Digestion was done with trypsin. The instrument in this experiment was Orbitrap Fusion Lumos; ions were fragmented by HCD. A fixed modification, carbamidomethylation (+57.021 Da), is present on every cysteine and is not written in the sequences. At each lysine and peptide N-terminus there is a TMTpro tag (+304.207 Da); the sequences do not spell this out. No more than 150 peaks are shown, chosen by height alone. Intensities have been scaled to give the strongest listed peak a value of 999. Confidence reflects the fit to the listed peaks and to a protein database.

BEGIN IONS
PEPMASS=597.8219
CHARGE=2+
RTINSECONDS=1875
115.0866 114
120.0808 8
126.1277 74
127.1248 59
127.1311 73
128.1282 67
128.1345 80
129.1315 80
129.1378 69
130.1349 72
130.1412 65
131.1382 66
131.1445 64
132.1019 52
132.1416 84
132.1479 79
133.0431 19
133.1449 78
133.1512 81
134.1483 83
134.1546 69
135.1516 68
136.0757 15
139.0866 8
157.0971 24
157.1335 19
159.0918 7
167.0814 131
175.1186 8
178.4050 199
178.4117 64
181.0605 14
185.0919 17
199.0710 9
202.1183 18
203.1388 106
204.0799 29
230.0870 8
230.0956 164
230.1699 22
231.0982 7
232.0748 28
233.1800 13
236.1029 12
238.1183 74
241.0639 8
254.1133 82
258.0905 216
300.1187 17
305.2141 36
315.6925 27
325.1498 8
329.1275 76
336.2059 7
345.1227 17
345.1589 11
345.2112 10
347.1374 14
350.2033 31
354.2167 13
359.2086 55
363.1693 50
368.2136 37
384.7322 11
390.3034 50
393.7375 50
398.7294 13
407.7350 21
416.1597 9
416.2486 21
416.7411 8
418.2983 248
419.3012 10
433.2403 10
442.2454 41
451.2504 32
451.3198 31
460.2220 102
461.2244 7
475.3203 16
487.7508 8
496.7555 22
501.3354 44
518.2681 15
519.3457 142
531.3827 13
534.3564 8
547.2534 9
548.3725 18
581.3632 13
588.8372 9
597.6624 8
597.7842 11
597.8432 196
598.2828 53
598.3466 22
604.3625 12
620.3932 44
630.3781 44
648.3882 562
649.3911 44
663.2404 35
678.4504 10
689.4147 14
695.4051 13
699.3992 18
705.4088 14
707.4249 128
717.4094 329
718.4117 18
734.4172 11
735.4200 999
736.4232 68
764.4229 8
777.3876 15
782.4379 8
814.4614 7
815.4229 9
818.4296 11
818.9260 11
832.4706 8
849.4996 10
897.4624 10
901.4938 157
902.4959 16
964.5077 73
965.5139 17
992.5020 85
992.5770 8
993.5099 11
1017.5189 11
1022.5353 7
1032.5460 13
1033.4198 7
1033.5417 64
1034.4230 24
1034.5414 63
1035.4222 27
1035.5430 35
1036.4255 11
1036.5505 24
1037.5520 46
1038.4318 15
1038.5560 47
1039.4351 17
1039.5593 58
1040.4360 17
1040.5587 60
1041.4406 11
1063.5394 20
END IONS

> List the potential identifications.
LTESPCAL (very strong, 99%)

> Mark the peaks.
y2 203.1388
y3 363.1693
y4 460.2220
y5 547.2534
b1 418.2983
b2 519.3457
b3 648.3882
b4 735.4200
b5 832.4706
b6 992.5020
b7 1063.5394
y3-H2O 345.1589
b2-H2O 501.3354
b3-H2O 630.3781
b4-H2O 717.4094
b5-H2O 814.4614
a1 390.3034
a3 620.3932
a4 707.4249
a6 964.5077
a7 1035.5430
int SP-CO 157.0971
int SP-H2O 167.0814
int SP 185.0919
int CA-CO 204.0799
int PC-CO 230.0956
int TE 231.0982
int CA 232.0748
int PC 258.0905
int PCA 329.1275
int SPC 345.1227
int SPCA 416.1597
Imm-C(cam) 133.0431
whole tag 305.2141
reporter ion 126.1277
reporter ion 127.1248
reporter ion 127.1311
reporter ion 128.1282
reporter ion 128.1345
reporter ion 129.1315
reporter ion 129.1378
reporter ion 130.1349
reporter ion 130.1412
reporter ion 131.1382
reporter ion 131.1445
reporter ion 132.1416
reporter ion 132.1479
reporter ion 133.1449
reporter ion 133.1512
reporter ion 134.1483
reporter ion 134.1546
reporter ion 135.1516
b1 isotope 419.3012
y4 isotope 461.2244
b3 isotope 649.3911
b4-H2O isotope 718.4117
b4 isotope 736.4232
a6 isotope 965.5139
b6 isotope 993.5099
a7 isotope 1036.5505

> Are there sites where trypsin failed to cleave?
None were missed.